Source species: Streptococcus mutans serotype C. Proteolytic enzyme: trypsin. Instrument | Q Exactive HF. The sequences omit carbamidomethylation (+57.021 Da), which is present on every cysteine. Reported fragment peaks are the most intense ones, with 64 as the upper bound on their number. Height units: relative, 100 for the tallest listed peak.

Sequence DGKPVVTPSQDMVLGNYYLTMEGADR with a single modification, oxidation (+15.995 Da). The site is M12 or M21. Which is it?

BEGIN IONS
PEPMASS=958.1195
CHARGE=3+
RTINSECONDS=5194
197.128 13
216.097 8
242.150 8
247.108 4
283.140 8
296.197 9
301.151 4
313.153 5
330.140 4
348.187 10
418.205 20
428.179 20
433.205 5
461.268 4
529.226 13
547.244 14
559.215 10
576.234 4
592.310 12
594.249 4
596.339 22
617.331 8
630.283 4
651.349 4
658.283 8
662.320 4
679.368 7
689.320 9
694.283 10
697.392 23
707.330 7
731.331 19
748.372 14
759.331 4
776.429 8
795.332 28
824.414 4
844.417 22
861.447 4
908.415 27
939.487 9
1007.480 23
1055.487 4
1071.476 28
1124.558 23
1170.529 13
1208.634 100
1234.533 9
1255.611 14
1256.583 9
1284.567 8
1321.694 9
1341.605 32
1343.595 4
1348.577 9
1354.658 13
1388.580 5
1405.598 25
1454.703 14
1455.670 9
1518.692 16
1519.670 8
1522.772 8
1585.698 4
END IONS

A modification at M21 accounts for y7 at 795.332, y8 at 908.415 and y9 at 1071.476, whereas one at M12 does not. It is on M21, making the peptide DGKPVVTPSQDMVLGNYYLTM[Oxidation]EGADR.

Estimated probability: 0.99
Peak identities: 283.140 [b3-H2O] | 296.197 [internal PVV] | 301.151 [b3] | 313.153 [internal PSQ] | 418.205 [y4] | 428.179 [internal PSQD] | 547.244 [y5] | 559.215 [internal PSQDM] | 596.339 [b6] | 630.283 [y6-CH4SO] | 658.283 [internal PSQDMV] | 679.368 [b7-H2O] | 694.283 [y6] | 697.392 [b7] | 731.331 [y7-CH4SO] | 776.429 [b8-H2O] | 795.332 [y7] | 844.417 [y8-CH4SO] | 908.415 [y8] | 1007.480 [y9-CH4SO] | 1071.476 [y9] | 1124.558 [b11] | 1234.533 [y10] | 1255.611 [b12] | 1256.583 [b23²⁺] | 1341.605 [y12-CH4SO] | 1348.577 [y11] | 1354.658 [b13] | 1388.580 [y12-NH3] | 1405.598 [y12] | 1518.692 [y13]
Likely interfering peptide: YTQSNIPTAYALMLSNK, charge 2, m/z 957.98; its peaks: 348.187 [y3] | 461.268 [y4] | 592.310 [y5] | 594.249 [b5] | 1208.634 [y11] | 1454.703 [b13]